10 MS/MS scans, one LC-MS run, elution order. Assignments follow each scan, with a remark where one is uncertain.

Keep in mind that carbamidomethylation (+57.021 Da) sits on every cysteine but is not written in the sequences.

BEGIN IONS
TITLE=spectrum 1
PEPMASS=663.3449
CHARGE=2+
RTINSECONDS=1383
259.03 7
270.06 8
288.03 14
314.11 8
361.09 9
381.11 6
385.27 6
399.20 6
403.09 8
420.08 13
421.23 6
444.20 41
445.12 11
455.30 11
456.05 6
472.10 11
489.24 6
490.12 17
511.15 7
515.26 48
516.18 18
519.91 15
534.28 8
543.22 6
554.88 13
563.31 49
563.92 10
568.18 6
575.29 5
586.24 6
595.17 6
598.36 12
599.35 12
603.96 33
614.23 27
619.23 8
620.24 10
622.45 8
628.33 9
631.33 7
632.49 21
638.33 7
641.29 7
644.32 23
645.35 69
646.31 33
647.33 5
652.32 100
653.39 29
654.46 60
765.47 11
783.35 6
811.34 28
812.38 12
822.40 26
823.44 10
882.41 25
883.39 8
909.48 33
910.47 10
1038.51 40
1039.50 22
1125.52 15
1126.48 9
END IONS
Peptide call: VTSESGIHARPAT
Probability correct: 99%
Lower-ranked matches: none found
Mass error: +1.3 ppm
Protein match: Phosphocarrier protein HPr (HNR31_000981, A0A7W0BZ84)
Residues: 8-20
Order not shown by the fragments: R10-A12
Peak identities:
  444.20 y4
  515.26 y5 +A
  652.32 y6 +H
  765.47 y7 +I
  822.40 y8 +G
  909.48 y9 +S
  455.30 y9^2
  1038.51 y10 +E
  1125.52 y11 +S
  563.31 y11^2
  614.23 y12^2 +T
  811.34 b8
  882.41 b9 +A
  603.96 b12^2 +RPA
  399.20 b4-H2O
  543.22 b6-H2O
  783.35 a8
  288.03 y3 or b3
  519.91 y10^2 or b10^2
  654.46 parent-H2O^2
  445.12 y4 isotope
  516.18 y5 isotope
  653.39 y6 isotope
  812.38 b8 isotope
  823.44 y8 isotope
  883.39 b9 isotope
  910.47 y9 isotope
  1039.50 y10 isotope
  1126.48 y11 isotope

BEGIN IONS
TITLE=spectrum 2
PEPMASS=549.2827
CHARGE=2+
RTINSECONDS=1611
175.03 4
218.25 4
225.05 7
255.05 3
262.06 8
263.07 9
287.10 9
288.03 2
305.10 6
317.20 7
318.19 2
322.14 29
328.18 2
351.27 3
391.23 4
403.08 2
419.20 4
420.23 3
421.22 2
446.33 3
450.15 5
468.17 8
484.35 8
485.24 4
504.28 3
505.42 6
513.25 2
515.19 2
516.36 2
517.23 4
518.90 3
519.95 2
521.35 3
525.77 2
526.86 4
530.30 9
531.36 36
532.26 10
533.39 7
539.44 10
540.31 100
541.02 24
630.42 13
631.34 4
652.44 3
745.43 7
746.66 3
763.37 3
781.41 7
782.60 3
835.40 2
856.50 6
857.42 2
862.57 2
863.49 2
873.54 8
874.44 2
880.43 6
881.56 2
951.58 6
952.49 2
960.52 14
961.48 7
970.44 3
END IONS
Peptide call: HSQN[Deamidated]ALEVAK
Probability correct: 99%
Lower-ranked matches: none found
Mass error: -0.4 ppm
Protein match: O-succinylhomoserine sulfhydrylase (HNR31_001906, A0A7V9Z6W7)
Residues: 299-308
Order not shown by the fragments: A5-L6
Peak identities:
  218.25 y2 +AK
  317.20 y3 +V
  446.33 y4 +E
  630.42 y6 +AL
  745.43 y7 +N[Deamidated]
  873.54 y8 +Q
  960.52 y9 +S
  225.05 b2 +HS
  468.17 b4 +QN[Deamidated]
  652.44 b6 +AL
  781.41 b7 +E
  880.43 b8 +V
  951.58 b9 +A
  856.50 y8-NH3
  450.15 b4-H2O
  763.37 b7-H2O
  540.31 parent-H2O^2
  631.34 y6 isotope
  782.60 b7 isotope
  857.42 y8-NH3 isotope
  874.44 y8 isotope
  881.56 b8 isotope
  952.49 b9 isotope
  961.48 y9 isotope

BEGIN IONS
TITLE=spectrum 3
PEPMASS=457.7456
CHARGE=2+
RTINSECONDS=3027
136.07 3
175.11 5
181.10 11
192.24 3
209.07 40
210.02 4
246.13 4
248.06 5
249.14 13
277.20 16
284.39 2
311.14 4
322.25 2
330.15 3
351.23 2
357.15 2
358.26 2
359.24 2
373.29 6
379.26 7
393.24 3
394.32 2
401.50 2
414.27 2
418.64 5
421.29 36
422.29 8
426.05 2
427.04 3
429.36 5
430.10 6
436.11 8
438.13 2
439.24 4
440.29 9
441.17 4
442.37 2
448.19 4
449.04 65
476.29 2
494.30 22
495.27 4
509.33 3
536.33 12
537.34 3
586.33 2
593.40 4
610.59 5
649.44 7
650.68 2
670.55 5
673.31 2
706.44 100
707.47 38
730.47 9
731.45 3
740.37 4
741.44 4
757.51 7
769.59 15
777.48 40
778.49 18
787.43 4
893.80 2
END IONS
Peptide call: HAGIDVFR
Probability correct: 99%
Lower-ranked matches: none found
Mass error: -0.4 ppm
Protein match: Pyruvate carboxylase (HNR31_000896, A0A7V9Z4Z8)
Residues: 639-646
Order not shown by the fragments: none
Peak identities:
  175.11 y1 +R
  322.25 y2 +F
  421.29 y3 +V
  536.33 y4 +D
  649.44 y5 +I
  706.44 y6 +G
  777.48 y7 +A
  209.07 b2 +HA
  379.26 b4 +GI
  494.30 b5 +D
  593.40 b6 +V
  740.37 b7 +F
  249.14 b3-NH3
  476.29 b5-H2O
  181.10 a2
  449.04 parent-H2O^2
  422.29 y3 isotope
  495.27 b5 isotope
  537.34 y4 isotope
  707.47 y6 isotope
  778.49 y7 isotope

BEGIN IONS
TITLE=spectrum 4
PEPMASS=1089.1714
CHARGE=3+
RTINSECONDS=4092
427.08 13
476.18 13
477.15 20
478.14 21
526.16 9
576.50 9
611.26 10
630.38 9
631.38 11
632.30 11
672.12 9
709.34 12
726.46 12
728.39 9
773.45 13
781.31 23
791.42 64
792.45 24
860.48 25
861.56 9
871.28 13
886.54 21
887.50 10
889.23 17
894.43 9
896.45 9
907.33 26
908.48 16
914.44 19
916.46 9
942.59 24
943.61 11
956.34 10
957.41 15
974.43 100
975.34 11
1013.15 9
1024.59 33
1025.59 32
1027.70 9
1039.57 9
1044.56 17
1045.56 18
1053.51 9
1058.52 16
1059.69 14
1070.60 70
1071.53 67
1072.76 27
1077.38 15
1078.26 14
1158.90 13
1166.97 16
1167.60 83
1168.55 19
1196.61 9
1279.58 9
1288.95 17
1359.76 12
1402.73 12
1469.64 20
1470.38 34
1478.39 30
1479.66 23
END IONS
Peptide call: QTMTVENKPGGGGAVFMAEYATQDKNNDYK picked at isotope +1
Probability correct: 90%
Lower-ranked matches: none found
Protein match: Putative tricarboxylic transport membrane protein (HNR31_002915, A0A7V9Z8W0)
Residues: 71-100
Order not shown by the fragments: Q1-K8, P9-A18, K25-D28, Y29-K30
Peak identities:
  781.31 y6
  896.45 y7 +D
  1024.59 y8 +Q
  1196.61 y10 +AT
  1359.76 y11 +Y
  1166.97 y22^2
  889.23 b18^2
  1070.60 b21^2 +EYA
  1478.39 b28^2
  914.44 b8-H2O

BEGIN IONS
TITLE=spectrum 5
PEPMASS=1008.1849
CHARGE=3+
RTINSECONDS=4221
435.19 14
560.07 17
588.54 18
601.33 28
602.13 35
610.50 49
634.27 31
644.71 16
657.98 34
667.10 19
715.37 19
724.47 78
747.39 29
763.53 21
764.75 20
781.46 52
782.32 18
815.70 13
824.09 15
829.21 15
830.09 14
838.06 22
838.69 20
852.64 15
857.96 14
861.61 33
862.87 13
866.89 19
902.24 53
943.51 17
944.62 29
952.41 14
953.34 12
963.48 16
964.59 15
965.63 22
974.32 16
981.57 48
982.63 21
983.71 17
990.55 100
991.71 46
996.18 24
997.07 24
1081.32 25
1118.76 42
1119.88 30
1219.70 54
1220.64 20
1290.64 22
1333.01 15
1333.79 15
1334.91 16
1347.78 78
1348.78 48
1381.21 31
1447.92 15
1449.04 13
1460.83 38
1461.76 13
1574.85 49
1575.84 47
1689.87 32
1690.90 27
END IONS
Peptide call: LGAVQN[Deamidated]RLEHTINNLGATQENLTAAESR picked at isotope +1
Probability correct: 45%
Lower-ranked matches: LGAVQNRLEHTIN[Deamidated]NLGATQENLTAAESR picked at isotope +1 (prob. 25%); LGAVQ[Deamidated]NRLEHTINNLGATQENLTAAESR picked at isotope +1 (prob. 15%)
Protein match: Flagellin (HNR31_001396, A0A7W0BXJ9)
Residues: 201-228
Peak identities for the first candidate:
  634.27 y6
  747.39 y7 +L
  861.61 y8 +N
  990.55 y9 +E
  1118.76 y10 +Q
  560.07 y10^2
  1219.70 y11 +T
  610.50 y11^2
  1290.64 y12 +A
  1347.78 y13 +G
  1460.83 y14 +L
  1574.85 y15 +N
  1447.92 b13
  724.47 b13^2
  781.46 b14^2 +N
  838.06 b15^2 +L
  866.89 b16^2 +G
  902.24 b17^2 +A
  1081.32 b20^2 +TQE
  965.63 b9-NH3
  829.21 b15-H2O^2
  952.41 y18^2 or b18^2
  991.71 y9 isotope
  1119.88 y10 isotope
  1348.78 y13 isotope
  1449.04 b13 isotope
  1461.76 y14 isotope
  1575.84 y15 isotope

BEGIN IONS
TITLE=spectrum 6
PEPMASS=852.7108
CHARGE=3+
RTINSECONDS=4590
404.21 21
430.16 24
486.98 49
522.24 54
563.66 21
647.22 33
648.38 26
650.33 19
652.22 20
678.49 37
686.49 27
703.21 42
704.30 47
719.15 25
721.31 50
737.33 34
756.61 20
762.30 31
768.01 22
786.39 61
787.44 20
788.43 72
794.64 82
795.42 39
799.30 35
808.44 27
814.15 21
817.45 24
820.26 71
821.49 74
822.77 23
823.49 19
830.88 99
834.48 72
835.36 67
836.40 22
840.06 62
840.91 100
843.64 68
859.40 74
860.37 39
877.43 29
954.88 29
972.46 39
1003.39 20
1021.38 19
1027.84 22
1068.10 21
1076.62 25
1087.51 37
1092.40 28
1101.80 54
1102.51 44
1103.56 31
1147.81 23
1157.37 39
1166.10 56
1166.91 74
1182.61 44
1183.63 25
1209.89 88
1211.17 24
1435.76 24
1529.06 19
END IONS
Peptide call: HSEFFNDGSVGSGFDLPDKDCPK picked at isotope +1
Probability correct: 99%
Lower-ranked matches: none found
Protein match: DNA polymerase III PolC-type (polC, A0A7W0BXV0)
Residues: 917-939
Order not shown by the fragments: F5-D7, G8-S9, G11-F14, P17-D18, K19-D20, C21-K23
Peak identities:
  404.21 y3 +CPK
  647.22 y5 +KD
  859.40 y7 +PD
  972.46 y8 +L
  486.98 y8^2
  1087.51 y9 +D
  1435.76 y13
  768.01 y14^2 +V
  840.06 y16^2 +GS
  1027.84 y19^2 +FND
  1101.80 y20^2 +F
  1166.10 y21^2 +E
  1209.89 y22^2 +S
  877.43 b7
  1021.38 b9 +GS
  1076.62 b20^2
  1003.39 b9-H2O
  1102.51 b10-H2O
  652.22 b13-H2O^2
  430.16 y7^2 or b7-H2O^2
  762.30 y6 or b6
  954.88 b18^2 or y18^2
  1092.40 a10 or y20-H2O^2
  860.37 y7 isotope
  1103.56 b10-H2O isotope

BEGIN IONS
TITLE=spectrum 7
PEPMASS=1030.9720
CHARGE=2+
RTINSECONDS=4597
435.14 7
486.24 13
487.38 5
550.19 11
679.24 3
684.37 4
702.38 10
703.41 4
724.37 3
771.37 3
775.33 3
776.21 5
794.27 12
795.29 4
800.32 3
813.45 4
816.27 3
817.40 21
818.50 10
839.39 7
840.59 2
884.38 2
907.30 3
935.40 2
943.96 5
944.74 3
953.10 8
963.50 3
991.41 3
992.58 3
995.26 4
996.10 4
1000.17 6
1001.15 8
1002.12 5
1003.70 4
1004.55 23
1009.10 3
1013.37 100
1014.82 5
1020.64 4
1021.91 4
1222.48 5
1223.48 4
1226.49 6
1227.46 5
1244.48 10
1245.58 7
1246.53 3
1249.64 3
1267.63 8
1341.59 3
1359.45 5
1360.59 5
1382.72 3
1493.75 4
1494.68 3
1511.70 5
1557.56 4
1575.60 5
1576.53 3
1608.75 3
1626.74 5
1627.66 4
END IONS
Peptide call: YRDDEDIISDDTDIVVR and a sodium ion in place of a proton (+21.982 Da), position not fixed by the fragments
Probability correct: 90%
Lower-ranked matches: none found
Protein match: Spore coat protein E (HNR31_003393, A0A7V9Z9J1)
Residues: 91-107
Peak identities:
  486.24 y4
  702.38 y6 +TD
  817.40 y7 +D
  1267.63 y11
  1382.72 y12 +D
  1511.70 y13 +E
  1626.74 y14 +D
  435.14 b3 +YRD
  550.19 b4 +D
  679.24 b5 +E
  794.27 b6 +D
  907.30 b7 +I
  1244.48 b10 +ISD[Cation:Na]
  1359.45 b11 +D
  1575.60 b13 +TD
  684.37 y6-H2O
  800.32 y7-NH3
  1249.64 y11-H2O
  1493.75 y13-H2O
  1608.75 y14-H2O
  776.21 b6-H2O
  1226.49 b10-H2O
  1341.59 b11-H2O
  1557.56 b13-H2O
  1021.91 parent-H2O^2
  487.38 y4 isotope
  703.41 y6 isotope
  795.29 b6 isotope
  818.50 y7 isotope
  1245.58 b10 isotope
  1360.59 b11 isotope
  1576.53 b13 isotope
  1627.66 y14 isotope

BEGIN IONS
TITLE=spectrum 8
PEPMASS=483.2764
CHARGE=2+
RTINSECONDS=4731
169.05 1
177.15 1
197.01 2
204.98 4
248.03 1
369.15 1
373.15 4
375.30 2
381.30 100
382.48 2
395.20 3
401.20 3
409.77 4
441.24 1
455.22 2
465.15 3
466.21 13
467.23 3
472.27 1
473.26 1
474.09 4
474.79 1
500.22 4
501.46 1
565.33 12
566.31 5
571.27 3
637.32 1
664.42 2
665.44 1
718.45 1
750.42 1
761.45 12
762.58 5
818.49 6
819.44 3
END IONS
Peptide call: FGPVVAFTK
Probability correct: 99%
Lower-ranked matches: none found
Mass error: +0.0 ppm
Protein match: 1-pyrroline-5-carboxylate dehydrogenase (rocA, A0A7V9ZA40)
Residues: 418-426
Order not shown by the fragments: F7-T8
Peak identities:
  395.20 y3 +FTK
  466.21 y4 +A
  565.33 y5 +V
  664.42 y6 +V
  761.45 y7 +P
  381.30 y7^2
  818.49 y8 +G
  409.77 y8^2
  204.98 b2 +FG
  401.20 b4 +PV
  500.22 b5 +V
  571.27 b6 +A
  819.44 b8 +FT
  373.15 a4
  467.23 y4 isotope
  566.31 y5 isotope
  665.44 y6 isotope
  762.58 y7 isotope

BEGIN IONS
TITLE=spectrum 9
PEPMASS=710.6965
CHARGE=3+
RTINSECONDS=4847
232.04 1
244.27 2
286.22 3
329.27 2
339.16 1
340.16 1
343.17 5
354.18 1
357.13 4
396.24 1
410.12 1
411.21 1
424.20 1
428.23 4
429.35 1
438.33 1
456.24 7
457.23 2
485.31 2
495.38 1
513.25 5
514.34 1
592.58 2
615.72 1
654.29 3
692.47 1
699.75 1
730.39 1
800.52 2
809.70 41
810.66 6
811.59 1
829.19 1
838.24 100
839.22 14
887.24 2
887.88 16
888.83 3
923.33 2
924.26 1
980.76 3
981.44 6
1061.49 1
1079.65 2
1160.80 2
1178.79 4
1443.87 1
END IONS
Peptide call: GIDAVGPVPADSVFHHALN[Deamidated]GR
Probability correct: 80%
Lower-ranked matches: none found
Peak identities:
  809.70 y15^2
  838.24 y16^2 +G
  887.88 y17^2 +V
  923.33 y18^2 +A
  980.76 y19^2 +D
  286.22 b3 +GID
  357.13 b4 +A
  456.24 b5 +V
  1178.79 b13
  428.23 a5
  485.31 a6
  457.23 b5 isotope

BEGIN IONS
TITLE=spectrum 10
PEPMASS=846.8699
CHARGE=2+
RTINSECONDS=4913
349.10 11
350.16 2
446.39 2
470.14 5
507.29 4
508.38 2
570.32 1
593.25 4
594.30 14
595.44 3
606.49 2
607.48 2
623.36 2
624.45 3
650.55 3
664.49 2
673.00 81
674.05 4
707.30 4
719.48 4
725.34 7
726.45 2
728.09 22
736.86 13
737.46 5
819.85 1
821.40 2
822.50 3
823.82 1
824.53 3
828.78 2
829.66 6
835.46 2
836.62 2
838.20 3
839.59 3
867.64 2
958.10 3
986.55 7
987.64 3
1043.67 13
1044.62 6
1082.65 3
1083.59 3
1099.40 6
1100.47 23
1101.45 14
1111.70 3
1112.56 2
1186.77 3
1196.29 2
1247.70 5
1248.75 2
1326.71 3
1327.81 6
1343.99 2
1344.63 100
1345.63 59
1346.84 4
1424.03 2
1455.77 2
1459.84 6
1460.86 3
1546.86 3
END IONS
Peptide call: GYQPFGGFNMSGTDSK
Probability correct: 99%
Lower-ranked matches: none found
Mass error: +0.2 ppm
Protein match: 1-pyrroline-5-carboxylate dehydrogenase (rocA, A0A7V9ZA40)
Residues: 480-495
Order not shown by the fragments: G1-Y2, F8-N9, G12-K16
Peak identities:
  507.29 y5
  594.30 y6 +S
  725.34 y7 +M
  986.55 y9 +FN
  1043.67 y10 +G
  1100.47 y11 +G
  1247.70 y12 +F
  624.45 y12^2
  1344.63 y13 +P
  673.00 y13^2
  736.86 y14^2 +Q
  446.39 b4
  593.25 b5 +F
  1099.40 b10
  821.40 y8-H2O
  822.50 y8-NH3
  1083.59 y11-NH3
  728.09 y14-H2O^2
  349.10 y3 or b3
  595.44 y6 isotope
  726.45 y7 isotope
  987.64 y9 isotope
  1044.62 y10 isotope
  1101.45 y11 isotope
  1248.75 y12 isotope
  1345.63 y13 isotope

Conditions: The analysed material came from Thermaerobacillus caldiproteolyticus. The proteins underwent trypsin digestion. Precursors were fragmented using CID; instrument: LTQ Orbitrap Elite. Fragment masses are of low resolution, good to about 0.5 m/z.